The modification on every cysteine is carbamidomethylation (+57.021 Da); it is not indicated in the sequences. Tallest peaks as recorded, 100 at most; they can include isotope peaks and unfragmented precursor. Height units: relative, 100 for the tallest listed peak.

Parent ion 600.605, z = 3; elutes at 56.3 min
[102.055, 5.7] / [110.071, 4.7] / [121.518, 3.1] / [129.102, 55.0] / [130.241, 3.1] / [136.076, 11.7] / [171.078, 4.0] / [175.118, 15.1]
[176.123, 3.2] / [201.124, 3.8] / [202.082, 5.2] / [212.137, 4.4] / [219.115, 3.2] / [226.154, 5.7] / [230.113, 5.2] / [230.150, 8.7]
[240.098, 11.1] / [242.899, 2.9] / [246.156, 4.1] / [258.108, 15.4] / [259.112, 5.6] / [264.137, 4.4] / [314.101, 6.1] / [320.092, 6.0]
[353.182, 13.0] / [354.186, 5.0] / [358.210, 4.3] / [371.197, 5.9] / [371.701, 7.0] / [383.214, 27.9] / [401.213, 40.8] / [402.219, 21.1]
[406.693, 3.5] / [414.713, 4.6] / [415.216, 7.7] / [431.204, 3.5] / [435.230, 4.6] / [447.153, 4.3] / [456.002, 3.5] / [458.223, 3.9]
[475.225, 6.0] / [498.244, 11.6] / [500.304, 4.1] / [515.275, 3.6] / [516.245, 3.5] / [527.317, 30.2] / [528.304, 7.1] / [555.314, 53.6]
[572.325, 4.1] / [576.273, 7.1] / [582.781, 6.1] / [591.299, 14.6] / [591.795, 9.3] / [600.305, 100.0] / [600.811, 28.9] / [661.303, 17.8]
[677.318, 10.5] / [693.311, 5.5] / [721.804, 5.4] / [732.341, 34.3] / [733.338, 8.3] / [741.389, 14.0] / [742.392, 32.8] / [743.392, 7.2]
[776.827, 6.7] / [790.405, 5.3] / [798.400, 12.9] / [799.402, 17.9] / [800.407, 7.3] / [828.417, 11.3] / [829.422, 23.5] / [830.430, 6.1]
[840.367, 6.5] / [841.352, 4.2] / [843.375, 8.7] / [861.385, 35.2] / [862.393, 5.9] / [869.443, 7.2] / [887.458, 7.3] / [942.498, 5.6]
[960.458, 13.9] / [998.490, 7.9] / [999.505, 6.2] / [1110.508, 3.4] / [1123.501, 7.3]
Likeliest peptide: TKQYGDM(ox)VEAYDHAR
Probability: 99%
Explained intensity: 26%
Cleavages seen: 11 of 14
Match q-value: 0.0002
Source protein: Small ribosomal subunit protein mS23 (RSM25, P40496)
Precursor neutral mass: 1798.793 Da
Marked peaks: 102.055 (imm(E)) | 110.071 (imm(H)) | 136.076 (imm(Y)) | 175.118 (y(1)) | 176.123 (y(1) iso1) | 212.137 (b(2)-H2O) | 230.150 (b(2)) | 246.156 (y(2)) | 320.092 (int(GDM(ox))) | 358.210 (b(3)) | 383.214 (y(3)) | 431.204 (y(7)^2+) | 498.244 (y(4)) | 661.303 (y(5)) | 693.311 (b(6)) | 721.804 (y(12)^2+) | 732.341 (y(6)) | 733.338 (y(6) iso1) | 776.827 (y(13)-H2O^2+) | 840.367 (b(7)) | 841.352 (y(14)-NH3^2+) | 843.375 (y(7)-H2O) | 861.385 (y(7)) | 862.393 (y(7) iso1) | 960.458 (y(8))

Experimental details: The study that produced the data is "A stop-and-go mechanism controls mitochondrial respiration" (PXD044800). Species: Saccharomyces cerevisiae. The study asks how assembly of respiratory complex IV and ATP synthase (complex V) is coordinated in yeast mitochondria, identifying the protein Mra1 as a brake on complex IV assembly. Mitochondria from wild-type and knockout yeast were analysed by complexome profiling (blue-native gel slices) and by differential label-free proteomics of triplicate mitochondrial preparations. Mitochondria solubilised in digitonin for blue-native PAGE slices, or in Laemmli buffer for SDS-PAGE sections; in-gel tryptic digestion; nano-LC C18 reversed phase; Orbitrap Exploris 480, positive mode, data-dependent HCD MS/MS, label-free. Proteins were cut into peptides with trypsin. Measurements were performed with Orbitrap Exploris 480 as the instrument.